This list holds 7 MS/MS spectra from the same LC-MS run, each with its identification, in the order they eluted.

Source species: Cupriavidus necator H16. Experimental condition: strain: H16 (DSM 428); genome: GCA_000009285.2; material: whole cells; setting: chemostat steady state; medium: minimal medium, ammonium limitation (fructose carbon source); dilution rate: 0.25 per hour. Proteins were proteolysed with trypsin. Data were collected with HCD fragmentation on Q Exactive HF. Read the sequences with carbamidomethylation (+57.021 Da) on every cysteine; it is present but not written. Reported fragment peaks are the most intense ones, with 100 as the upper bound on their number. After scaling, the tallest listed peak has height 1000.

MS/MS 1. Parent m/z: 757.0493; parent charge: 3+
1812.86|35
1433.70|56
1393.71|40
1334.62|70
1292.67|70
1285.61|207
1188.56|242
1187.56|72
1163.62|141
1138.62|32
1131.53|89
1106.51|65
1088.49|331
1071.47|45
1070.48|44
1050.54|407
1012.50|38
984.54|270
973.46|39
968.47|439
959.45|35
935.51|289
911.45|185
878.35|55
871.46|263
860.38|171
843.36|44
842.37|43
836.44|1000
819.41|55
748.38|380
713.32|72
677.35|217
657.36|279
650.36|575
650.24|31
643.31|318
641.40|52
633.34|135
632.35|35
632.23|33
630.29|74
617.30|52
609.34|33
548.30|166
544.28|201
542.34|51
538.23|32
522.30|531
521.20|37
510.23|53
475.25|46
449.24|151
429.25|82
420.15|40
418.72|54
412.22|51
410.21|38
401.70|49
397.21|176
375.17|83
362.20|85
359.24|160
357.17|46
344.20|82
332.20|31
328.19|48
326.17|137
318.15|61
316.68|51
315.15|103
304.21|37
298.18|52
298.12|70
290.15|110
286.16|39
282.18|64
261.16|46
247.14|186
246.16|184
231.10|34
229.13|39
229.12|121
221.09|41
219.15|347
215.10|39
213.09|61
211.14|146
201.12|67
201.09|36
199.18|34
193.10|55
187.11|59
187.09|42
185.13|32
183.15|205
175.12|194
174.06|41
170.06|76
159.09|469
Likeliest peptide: VFPISNW(diox)TELDVWQYIAR
Confidence: 0.85
Formula: C107H153N25O30 | Protein match: Sulfate adenylyltransferase subunit 2 (cysD, Q0K7E9) | Residues the ladder does not order: V1-F2, S5-W7
Peak annotations: 159.09 (imm. W), 175.12 (y(1)), 183.15 (internal-PI-CO), 185.13 (internal-IA), 187.11 (internal-DV-CO), 201.12 (internal-IS), 211.14 (internal-PI), 213.09 (internal-TE-H2O), 215.10 (internal-DV), 219.15 (a(2)), 229.12 (internal-LD), 231.10 (internal-TE), 246.16 (y(2)), 247.14 (b(2)), 286.16 (internal-VW), 298.18 (internal-PIS), 315.15 (internal-WQ), 328.19 (internal-LDV), 344.20 (b(3)), 359.24 (y(3)), 410.21 (y(6)-NH3^2+), 412.22 (internal-PISN), 418.72 (y(6)^2+), 420.15 (internal-SNW(diox)), 521.20 (internal-SNW(diox)T), 522.30 (y(4)), 630.29 (internal-PISNW(diox)), 633.34 (y(5)-NH3), 650.36 (y(5)), 819.41 (y(6)-NH3), 836.44 (y(6)), 935.51 (y(7)), 1050.54 (y(8)), 1106.51 (b(9)), 1163.62 (y(9)), 1292.67 (y(10)), 1334.62 (b(11)), 1393.71 (y(11)), 1433.70 (b(12)), 1812.86 (y(14))

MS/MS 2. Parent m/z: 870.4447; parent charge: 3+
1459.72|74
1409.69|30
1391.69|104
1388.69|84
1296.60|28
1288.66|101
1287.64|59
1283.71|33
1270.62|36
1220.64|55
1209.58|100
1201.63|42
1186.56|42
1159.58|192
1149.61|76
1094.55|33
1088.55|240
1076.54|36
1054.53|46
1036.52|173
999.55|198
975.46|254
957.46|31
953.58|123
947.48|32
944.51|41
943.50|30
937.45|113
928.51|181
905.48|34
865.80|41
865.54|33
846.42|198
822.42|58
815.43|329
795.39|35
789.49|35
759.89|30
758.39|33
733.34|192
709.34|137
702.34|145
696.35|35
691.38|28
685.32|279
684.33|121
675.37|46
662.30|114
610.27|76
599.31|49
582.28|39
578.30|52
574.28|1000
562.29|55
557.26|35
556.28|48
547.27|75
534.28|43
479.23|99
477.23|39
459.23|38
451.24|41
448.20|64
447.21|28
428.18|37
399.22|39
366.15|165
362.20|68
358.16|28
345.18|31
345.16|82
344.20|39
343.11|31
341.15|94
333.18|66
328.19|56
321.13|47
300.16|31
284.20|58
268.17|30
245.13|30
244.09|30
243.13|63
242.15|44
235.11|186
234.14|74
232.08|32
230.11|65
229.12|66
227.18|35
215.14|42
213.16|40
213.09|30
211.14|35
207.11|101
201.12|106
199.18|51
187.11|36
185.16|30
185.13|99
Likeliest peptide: YAMLMVLDVLATQCALLQPDQSK via the M+1 peak
Confidence: 0.99
Formula: C114H190N28O35S3 | Protein match: Transcriptional regulator (H16_B1210, Q0K1X4) | Residues the ladder does not order: Y1-A2, S22-K23
Peak annotations: 185.13 (internal-LA), 185.16 (internal-VL-CO), 199.18 (internal-LL-CO), 201.12 (internal-LD-CO), 207.11 (a(2)), 213.09 (internal-PD), 213.16 (internal-VL), 227.18 (internal-LL), 229.12 (internal-LD), 230.11 (y(4)-H2O^2+), 232.08 (internal-CA), 234.14 (y(2)), 235.11 (b(2)), 242.15 (internal-LQ), 244.09 (internal-DQ), 245.13 (internal-ML), 284.20 (internal-VLA), 328.19 (internal-VLD), 341.15 (internal-QPD), 344.20 (y(3)-H2O), 345.16 (internal-CAL), 345.18 (y(3)-NH3), 362.20 (y(3)), 366.15 (b(3)), 399.22 (internal-DVLA), 428.18 (internal-PDQS), 447.21 (internal-AMLM), 451.24 (a(4)), 459.23 (internal-MVLD), 477.23 (y(4)), 479.23 (b(4)), 556.28 (y(5)-H2O), 557.26 (y(5)-NH3), 574.28 (y(5)), 582.28 (a(5)), 610.27 (b(5)), 684.33 (y(6)-H2O), 685.32 (y(6)-NH3), 702.34 (y(6)), 709.34 (b(6)), 815.43 (y(7)), 822.42 (b(7)), 928.51 (y(8)), 937.45 (b(8)), 999.55 (y(9)), 1036.52 (b(9)), 1149.61 (b(10)), 1159.58 (y(10)), 1220.64 (b(11)), 1270.62 (y(11)-NH3), 1287.64 (y(11)), 1388.69 (y(12)), 1459.72 (y(13))

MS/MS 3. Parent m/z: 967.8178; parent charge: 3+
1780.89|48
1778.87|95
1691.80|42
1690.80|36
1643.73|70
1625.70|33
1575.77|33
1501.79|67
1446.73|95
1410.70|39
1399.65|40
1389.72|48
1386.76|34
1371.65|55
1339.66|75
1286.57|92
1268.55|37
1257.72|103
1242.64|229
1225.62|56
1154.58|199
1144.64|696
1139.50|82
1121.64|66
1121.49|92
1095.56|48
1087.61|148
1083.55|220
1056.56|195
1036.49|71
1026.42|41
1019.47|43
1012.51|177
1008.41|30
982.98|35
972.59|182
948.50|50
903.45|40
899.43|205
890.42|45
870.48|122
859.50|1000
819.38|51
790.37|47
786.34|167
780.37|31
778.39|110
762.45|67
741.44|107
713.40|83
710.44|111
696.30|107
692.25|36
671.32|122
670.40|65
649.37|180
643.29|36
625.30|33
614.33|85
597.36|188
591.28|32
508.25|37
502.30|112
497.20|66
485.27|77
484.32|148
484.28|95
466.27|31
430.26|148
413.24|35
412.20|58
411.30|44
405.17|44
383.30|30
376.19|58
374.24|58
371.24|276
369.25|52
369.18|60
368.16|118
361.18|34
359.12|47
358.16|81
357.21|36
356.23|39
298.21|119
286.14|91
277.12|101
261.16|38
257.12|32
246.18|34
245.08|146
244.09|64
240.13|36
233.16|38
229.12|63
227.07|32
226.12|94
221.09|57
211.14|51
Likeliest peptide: GYFEQAN(deam)GGTLFLDEIGDLPLFQQVK via the M+1 peak
Confidence: 0.90
Formula: C134H198N30O42 | Protein match: Sigma-54-dependent Fis family transcriptional regulator (H16_B0193, Q0K4T0) | Residues the ladder does not order: G1-Y2, Q5-A6, N7-T10, V25-K26
Peak annotations: 221.09 (b(2)), 244.09 (internal-AN(deam)G), 246.18 (y(2)), 286.14 (internal-IGD), 356.23 (y(3)-H2O), 357.21 (y(3)-NH3), 358.16 (internal-LDE), 368.16 (b(3)), 374.24 (y(3)), 376.19 (internal-FLD), 405.17 (internal-FEQ), 430.26 (y(7)^2+), 485.27 (y(4)-NH3), 497.20 (b(4)), 502.30 (y(4)), 614.33 (internal-PLFQQ), 649.37 (y(5)), 696.30 (b(6)), 713.40 (internal-PLFQQV), 762.45 (y(6)), 859.50 (y(7)), 972.59 (y(8)), 1008.41 (b(10)-H2O), 1026.42 (b(10)), 1087.61 (y(9)), 1121.49 (b(11)-H2O), 1139.50 (b(11)), 1144.64 (y(10)), 1257.72 (y(11)), 1268.55 (b(12)-H2O), 1286.57 (b(12)), 1386.76 (y(12)), 1399.65 (b(13)), 1501.79 (y(13)), 1625.70 (b(15)-H2O), 1643.73 (b(15))

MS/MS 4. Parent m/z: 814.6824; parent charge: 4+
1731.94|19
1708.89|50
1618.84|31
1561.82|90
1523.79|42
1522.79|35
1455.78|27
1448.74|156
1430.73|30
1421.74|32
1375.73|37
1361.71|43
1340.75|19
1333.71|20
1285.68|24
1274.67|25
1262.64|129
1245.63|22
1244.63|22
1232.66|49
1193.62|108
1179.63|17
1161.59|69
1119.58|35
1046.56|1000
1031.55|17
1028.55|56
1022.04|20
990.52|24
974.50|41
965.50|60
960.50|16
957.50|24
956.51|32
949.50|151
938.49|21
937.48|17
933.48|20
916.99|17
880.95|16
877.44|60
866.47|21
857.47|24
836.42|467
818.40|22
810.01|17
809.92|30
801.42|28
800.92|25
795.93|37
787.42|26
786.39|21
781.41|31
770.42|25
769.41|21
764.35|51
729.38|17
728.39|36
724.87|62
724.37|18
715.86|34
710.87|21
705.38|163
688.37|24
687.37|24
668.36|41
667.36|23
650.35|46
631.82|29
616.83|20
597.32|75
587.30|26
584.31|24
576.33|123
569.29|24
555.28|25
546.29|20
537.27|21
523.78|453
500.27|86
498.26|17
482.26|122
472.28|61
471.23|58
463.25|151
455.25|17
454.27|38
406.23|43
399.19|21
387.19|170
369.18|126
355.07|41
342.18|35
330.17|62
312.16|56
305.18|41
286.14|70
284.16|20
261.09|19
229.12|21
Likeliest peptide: GLDTISVTGNILRDYLTDLFPIMELGTSAK via the M+2 peak
Confidence: 0.99
Formula: C145H237N35O47S | Protein match: Isocitrate dehydrogenase [NADP] (icd2, Q0JZW1) | Residues the ladder does not order: G1-L2, V7-T8, G9-R13, S28-K30
Peak annotations: 229.12 (internal-LD), 261.09 (internal-ME), 286.14 (b(3)), 305.18 (y(3)), 312.16 (internal-LDT-H2O), 330.17 (internal-LDT), 342.18 (internal-PIM), 369.18 (b(4)-H2O), 387.19 (b(4)), 406.23 (y(4)), 463.25 (y(5)), 471.23 (internal-PIME), 472.28 (a(5)), 482.26 (b(5)-H2O), 500.27 (b(5)), 523.78 (y(10)^2+), 569.29 (b(6)-H2O), 576.33 (y(6)), 584.31 (internal-PIMEL), 587.30 (b(6)), 597.32 (y(11)^2+), 668.36 (b(7)-H2O), 687.37 (y(7)-H2O), 705.38 (y(7)), 728.39 (b(14)^2+), 769.41 (b(8)-H2O), 770.42 (b(8)-H2O isotope), 787.42 (b(8)), 800.92 (b(15)-H2O^2+), 801.42 (b(15)-H2O^2+ isotope), 809.92 (b(15)^2+), 818.40 (y(8)-H2O), 836.42 (y(8)), 857.47 (b(16)-H2O^2+), 866.47 (b(16)^2+), 916.99 (b(17)^2+), 949.50 (y(9)), 956.51 (y(26)^3+), 965.50 (b(18)-H2O^2+), 974.50 (b(18)^2+), 1022.04 (b(19)-H2O^2+), 1028.55 (y(28)^3+), 1046.56 (y(10)), 1193.62 (y(11)), 1340.75 (b(13)), 1421.74 (y(13)), 1455.78 (b(14)), 1522.79 (y(14)), 1523.79 (y(14) isotope), 1618.84 (b(15)), 1731.94 (b(16))

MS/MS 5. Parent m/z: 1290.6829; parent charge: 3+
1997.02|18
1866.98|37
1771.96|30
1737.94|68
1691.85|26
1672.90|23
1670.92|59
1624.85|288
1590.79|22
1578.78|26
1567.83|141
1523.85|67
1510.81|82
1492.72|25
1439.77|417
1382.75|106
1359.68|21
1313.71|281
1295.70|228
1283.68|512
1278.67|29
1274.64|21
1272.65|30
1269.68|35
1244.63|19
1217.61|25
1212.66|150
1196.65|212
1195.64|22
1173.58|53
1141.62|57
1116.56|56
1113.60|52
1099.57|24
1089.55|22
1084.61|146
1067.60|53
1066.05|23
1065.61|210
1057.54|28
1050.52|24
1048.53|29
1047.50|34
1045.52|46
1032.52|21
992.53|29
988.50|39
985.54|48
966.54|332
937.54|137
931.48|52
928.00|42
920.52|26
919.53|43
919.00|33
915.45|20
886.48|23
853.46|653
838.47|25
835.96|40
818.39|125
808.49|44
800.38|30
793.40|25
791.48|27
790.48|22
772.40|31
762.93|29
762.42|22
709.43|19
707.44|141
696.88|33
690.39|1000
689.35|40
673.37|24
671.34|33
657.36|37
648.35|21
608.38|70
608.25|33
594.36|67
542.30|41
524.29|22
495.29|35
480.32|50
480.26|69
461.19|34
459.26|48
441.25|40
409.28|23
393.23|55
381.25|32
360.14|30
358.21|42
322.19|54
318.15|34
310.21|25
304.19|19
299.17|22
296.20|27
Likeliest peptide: VPVLANITEFGATPLFTTEELGGAGVSMVLYPLSAFR via the M+2 peak
Confidence: 0.98
Formula: C179H279N41O52S | Protein match: 2-methylisocitrate lyase (prpB, Q0KAG5) | Residues the ladder does not order: V1-V3, P14-L15, T18-E19, P32-L33, F36-R37
Peak annotations: 296.20 (b(3)), 299.17 (internal-LAN), 310.21 (internal-PVL), 318.15 (internal-VSM), 322.19 (y(2)), 358.21 (internal-PLF), 360.14 (internal-TEE), 381.25 (internal-PVLA), 393.23 (y(3)), 409.28 (b(4)), 459.26 (internal-TPLF), 461.19 (internal-TTEE), 480.26 (y(4)), 480.32 (b(5)), 495.29 (internal-PVLAN), 594.36 (b(6)), 608.38 (internal-PVLANI), 673.37 (y(6)-NH3), 689.35 (internal-PLFTTE), 690.39 (y(6)), 707.44 (b(7)), 790.48 (b(8)-H2O), 808.49 (b(8)), 853.46 (y(7)), 919.53 (b(9)-H2O), 920.52 (b(9)-NH3), 937.54 (b(9)), 966.54 (y(8)), 1065.61 (y(9)), 1084.61 (b(10)), 1141.62 (b(11)), 1195.64 (b(12)-NH3), 1196.65 (y(10)), 1212.66 (b(12)), 1283.68 (y(11)), 1295.70 (b(13)-H2O), 1313.71 (b(13)), 1382.75 (y(12)), 1439.77 (y(13)), 1510.81 (y(14)), 1523.85 (b(15)), 1567.83 (y(15)), 1624.85 (y(16)), 1670.92 (b(16)), 1737.94 (y(17)), 1771.96 (b(17)), 1866.98 (y(18))

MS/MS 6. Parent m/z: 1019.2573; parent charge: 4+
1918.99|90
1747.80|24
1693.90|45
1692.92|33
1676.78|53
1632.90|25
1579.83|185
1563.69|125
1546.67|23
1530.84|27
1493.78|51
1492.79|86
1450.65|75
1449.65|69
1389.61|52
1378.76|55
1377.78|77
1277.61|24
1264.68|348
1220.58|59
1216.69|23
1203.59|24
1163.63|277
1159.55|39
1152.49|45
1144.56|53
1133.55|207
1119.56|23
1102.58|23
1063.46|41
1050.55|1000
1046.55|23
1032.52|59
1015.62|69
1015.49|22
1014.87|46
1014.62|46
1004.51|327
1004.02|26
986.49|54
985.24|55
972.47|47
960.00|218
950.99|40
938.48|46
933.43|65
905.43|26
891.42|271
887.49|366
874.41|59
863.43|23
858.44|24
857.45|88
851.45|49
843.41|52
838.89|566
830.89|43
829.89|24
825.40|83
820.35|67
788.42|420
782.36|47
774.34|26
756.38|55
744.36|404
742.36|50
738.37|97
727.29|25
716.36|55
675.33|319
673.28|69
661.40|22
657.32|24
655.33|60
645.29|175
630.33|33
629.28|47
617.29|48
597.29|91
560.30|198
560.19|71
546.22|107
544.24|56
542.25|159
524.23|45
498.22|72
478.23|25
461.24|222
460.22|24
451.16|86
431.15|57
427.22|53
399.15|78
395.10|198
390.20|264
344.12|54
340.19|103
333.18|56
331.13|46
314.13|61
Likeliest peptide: FPDADVVFIESGGDNLAATFSPELSDLTIYVIDVAGGEK via the M+2 peak
Confidence: 0.99
Formula: C184H279N41O63 | Protein match: Urease accessory protein UreG (ureG, Q0KCP3) | Residues the ladder does not order: F1-D5, G13-D14, A18-S21, P22-E23, G37-K39
Peak annotations: 314.13 (internal-SPE), 333.18 (y(3)), 340.19 (internal-PEL), 344.12 (internal-GGDN), 390.20 (y(4)), 399.15 (internal-PDAD), 427.22 (internal-SPEL), 461.24 (y(5)), 498.22 (internal-PDADV), 542.25 (internal-PELSD), 546.22 (b(5)), 560.30 (y(6)), 597.29 (internal-PDADVV), 617.29 (a(6)), 645.29 (b(6)), 655.33 (internal-PELSDL), 657.32 (y(7)-H2O), 675.33 (y(7)), 716.36 (a(7)), 744.36 (b(7)), 788.42 (y(8)), 863.43 (a(8)), 887.49 (y(9)), 891.42 (b(8)), 950.99 (y(18)-H2O^2+), 960.00 (y(18)^2+), 986.49 (b(9)-H2O), 1004.51 (b(9)), 1050.55 (y(10)), 1133.55 (b(10)), 1163.63 (y(11)), 1220.58 (b(11)), 1264.68 (y(12)), 1277.61 (b(12)), 1377.78 (y(13)), 1449.65 (b(14)), 1450.65 (b(14) isotope), 1492.79 (y(14)), 1546.67 (b(15)-NH3), 1563.69 (b(15)), 1579.83 (y(15)), 1676.78 (b(16)), 1692.92 (y(16)), 1747.80 (b(17)), 1918.99 (y(18))

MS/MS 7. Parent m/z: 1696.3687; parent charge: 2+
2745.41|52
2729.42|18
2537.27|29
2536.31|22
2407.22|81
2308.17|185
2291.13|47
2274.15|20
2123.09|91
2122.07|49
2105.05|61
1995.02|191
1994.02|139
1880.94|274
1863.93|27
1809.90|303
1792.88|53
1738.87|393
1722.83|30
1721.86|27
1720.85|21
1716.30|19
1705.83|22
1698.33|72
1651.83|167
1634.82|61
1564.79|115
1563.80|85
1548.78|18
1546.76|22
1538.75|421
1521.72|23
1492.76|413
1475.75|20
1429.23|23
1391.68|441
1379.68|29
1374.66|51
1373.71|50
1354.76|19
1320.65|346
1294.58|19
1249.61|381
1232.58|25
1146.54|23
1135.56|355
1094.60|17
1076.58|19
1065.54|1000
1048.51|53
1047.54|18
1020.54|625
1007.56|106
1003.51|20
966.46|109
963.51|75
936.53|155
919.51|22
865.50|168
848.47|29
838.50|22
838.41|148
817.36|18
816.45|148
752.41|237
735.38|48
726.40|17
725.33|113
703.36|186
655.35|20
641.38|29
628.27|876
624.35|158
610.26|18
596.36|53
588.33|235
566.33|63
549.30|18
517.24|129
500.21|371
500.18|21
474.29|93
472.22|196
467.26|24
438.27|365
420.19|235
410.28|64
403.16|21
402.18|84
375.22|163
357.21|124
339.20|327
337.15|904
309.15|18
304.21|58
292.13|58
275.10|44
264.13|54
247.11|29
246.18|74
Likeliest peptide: QPQYQPLQVWQLAASLFAANN(deam)GFLDNVEVK via the M+2 peak
Confidence: 0.90
Formula: C156H233N39O46 | Protein match: ATP synthase subunit alpha (atpA, Q0K5M5) | Residues the ladder does not order: Q1-Y4, P6-Q8, A14-L16, V29-K30
Peak annotations: 246.18 (y(2)), 264.13 (internal-QY-CO), 292.13 (internal-QY), 337.15 (b(3)-NH3), 339.20 (internal-QPL), 357.21 (y(3)-H2O), 375.22 (y(3)), 420.19 (internal-QYQ), 438.27 (internal-PLQV), 467.26 (internal-QPLQ), 474.29 (y(4)), 500.21 (b(4)-NH3), 517.24 (b(4)), 588.33 (y(5)), 624.35 (internal-PLQVW), 628.27 (b(5)-NH3), 703.36 (y(6)), 725.33 (b(6)-NH3), 752.41 (internal-PLQVWQ), 816.45 (y(7)), 838.41 (b(7)-NH3), 963.51 (y(8)), 966.46 (b(8)-NH3), 1003.51 (y(9)-NH3), 1020.54 (y(9)), 1065.54 (b(9)-NH3), 1135.56 (y(10)), 1232.58 (y(11)-NH3), 1249.61 (y(11)), 1320.65 (y(12)), 1374.66 (y(13)-NH3), 1379.68 (b(11)-NH3), 1391.68 (y(13)), 1492.76 (b(12)-NH3), 1521.72 (y(14)-NH3), 1538.75 (y(14)), 1563.80 (b(13)-NH3), 1564.79 (b(13)-NH3 isotope), 1634.82 (b(14)-NH3), 1721.86 (b(15)-NH3), 1792.88 (y(17)-NH3), 1809.90 (y(17)), 1863.93 (y(18)-NH3), 1880.94 (y(18)), 1994.02 (y(19)), 1995.02 (y(19) isotope), 2105.05 (y(20)-NH3), 2122.07 (y(20)), 2123.09 (b(19)-H2O), 2291.13 (y(21)-NH3), 2308.17 (y(21)), 2407.22 (y(22)), 2745.41 (y(25))